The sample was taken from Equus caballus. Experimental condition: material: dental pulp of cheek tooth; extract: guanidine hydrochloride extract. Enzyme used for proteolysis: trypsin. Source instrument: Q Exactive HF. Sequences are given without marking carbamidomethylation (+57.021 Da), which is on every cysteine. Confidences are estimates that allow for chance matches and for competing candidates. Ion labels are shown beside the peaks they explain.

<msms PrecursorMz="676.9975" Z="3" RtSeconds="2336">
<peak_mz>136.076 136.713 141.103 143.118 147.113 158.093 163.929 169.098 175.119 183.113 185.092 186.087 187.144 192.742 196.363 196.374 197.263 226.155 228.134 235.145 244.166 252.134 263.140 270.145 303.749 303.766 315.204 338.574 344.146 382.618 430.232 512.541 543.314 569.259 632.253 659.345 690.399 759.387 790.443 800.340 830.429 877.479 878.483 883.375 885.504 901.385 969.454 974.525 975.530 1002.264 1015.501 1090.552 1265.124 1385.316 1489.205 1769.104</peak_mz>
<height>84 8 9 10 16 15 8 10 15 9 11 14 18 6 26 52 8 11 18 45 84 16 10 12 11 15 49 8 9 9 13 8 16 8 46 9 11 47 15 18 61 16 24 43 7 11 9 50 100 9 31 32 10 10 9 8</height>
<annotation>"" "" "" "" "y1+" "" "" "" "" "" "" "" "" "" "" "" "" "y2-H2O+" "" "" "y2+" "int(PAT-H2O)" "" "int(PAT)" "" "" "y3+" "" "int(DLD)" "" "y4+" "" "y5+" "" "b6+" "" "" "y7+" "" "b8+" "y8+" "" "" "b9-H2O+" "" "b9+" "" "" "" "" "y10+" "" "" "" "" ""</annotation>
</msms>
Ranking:
  GDKESDPATINAATDLDAPK | high
Formula: C84H137N23O35 | Precursor mass error: +2.9 ppm | Intensity explained: 39% | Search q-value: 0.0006 | Organism: Equus caballus | Order not fixed by the main ion series: G1-D6, P7-A8, N11-A12, T14-D15